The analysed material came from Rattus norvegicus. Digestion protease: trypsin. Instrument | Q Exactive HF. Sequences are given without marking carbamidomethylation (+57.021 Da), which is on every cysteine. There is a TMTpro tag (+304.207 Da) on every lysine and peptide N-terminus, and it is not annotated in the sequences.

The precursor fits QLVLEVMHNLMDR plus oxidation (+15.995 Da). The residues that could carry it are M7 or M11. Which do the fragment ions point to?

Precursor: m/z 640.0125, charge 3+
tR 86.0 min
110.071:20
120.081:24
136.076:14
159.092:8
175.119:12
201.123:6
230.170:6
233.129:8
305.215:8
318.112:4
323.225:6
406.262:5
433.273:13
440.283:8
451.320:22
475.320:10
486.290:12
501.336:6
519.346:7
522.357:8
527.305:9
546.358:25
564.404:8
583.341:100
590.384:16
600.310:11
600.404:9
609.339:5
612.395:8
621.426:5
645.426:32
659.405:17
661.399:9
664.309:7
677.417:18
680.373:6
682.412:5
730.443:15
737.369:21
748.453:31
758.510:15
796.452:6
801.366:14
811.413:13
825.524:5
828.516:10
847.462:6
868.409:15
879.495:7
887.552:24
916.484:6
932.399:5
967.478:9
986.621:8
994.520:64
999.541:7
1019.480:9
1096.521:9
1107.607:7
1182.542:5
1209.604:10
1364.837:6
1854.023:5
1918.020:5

The modification is placed on M11, which gives QLVLEVMHNLM[Oxidation]DR. Take y5 at 664.309 and y6 at 801.366: this evidence fits M11 and not M7.

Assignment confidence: near certain
Ion assignments: 110.071 = imm H; 175.119 = y1; 305.215 = tag ion; 433.273 = b1; 546.358 = b2; 600.310 = y5-CH4SO; 645.426 = b3; 664.309 = y5; 737.369 = y6-CH4SO; 758.510 = b4; 801.366 = y6; 868.409 = y7-CH4SO; 887.552 = b5; 932.399 = y7; 967.478 = y8-CH4SO; 986.621 = b6; 1096.521 = y9-CH4SO; 1209.604 = y10-CH4SO; 1918.020 = p